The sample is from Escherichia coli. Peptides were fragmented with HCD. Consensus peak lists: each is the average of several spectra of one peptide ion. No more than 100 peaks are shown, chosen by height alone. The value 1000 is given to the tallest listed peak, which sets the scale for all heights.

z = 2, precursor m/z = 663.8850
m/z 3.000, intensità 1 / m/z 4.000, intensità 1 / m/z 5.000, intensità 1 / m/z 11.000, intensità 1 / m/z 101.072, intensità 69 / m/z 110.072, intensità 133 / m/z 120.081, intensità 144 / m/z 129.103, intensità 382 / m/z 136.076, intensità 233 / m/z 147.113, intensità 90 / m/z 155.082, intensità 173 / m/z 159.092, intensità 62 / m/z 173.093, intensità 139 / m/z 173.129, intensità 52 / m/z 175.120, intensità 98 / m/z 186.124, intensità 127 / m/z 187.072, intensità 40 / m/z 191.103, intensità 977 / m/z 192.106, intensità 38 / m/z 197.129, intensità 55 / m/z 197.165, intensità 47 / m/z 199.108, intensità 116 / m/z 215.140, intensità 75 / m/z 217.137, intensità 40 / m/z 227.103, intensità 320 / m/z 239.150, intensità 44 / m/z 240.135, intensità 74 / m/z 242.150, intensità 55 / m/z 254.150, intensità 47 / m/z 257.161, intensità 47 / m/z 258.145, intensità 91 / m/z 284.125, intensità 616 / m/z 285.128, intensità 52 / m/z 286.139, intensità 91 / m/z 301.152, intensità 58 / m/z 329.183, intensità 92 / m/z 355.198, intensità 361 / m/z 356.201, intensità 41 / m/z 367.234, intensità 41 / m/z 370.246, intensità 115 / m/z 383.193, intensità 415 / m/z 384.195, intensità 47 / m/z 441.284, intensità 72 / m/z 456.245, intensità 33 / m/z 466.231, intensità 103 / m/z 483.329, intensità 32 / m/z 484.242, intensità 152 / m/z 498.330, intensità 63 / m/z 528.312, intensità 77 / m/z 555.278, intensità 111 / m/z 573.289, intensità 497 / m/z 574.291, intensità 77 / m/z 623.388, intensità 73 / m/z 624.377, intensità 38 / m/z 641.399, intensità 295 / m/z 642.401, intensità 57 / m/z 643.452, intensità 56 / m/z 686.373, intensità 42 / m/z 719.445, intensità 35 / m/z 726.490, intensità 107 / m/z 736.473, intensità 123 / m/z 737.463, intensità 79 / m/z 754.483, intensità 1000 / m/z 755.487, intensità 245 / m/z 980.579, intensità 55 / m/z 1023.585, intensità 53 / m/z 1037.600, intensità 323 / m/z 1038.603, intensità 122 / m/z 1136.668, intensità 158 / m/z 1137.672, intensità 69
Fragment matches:
- b7, 754.483
- y2, 191.103
- internal PEG, 284.125
- y6, 573.289
- internal PEGV, 383.193
- b10, 1037.600
- internal PE, 227.103
- b6, 641.399
- b7 13C, 755.487
- b11, 1136.668
- internal PEGVT, 484.242
- y2-H2O, 173.093
- b7-H2O, 736.473
- b10 13C, 1038.603
- internal PE-CO, 199.108
- b3, 370.246
- y6-H2O, 555.278
- a7, 726.490
- y4-H2O, 329.183
- internal GVT, 258.145
- internal EGV, 286.139
- b7-NH3, 737.463
- b5, 528.312
- y6 13C, 574.291
- b2-NH3, 240.135
- b6-H2O, 623.388
- b4, 441.284
- b11 13C, 1137.672
- immonium Q, 101.072
- b6 13C, 642.401
- internal QI, 242.150
- b9, 980.579
- internal PEG 13C, 285.128
- b2, 257.161
- internal PEGV 13C, 384.195
- b2-H2O, 239.150
- y7, 686.373
- internal EG, 187.072
- b6-NH3, 624.377
- y2 13C, 192.106
What it could be:
  KQIASLIPEGVTA (confidence 0.99)
Modifications: none; Calculated mass: 1325.7555 Da; Intensity explained: 73%; Order not shown by the fragments: K1-Q2, P8-E9, T12-A13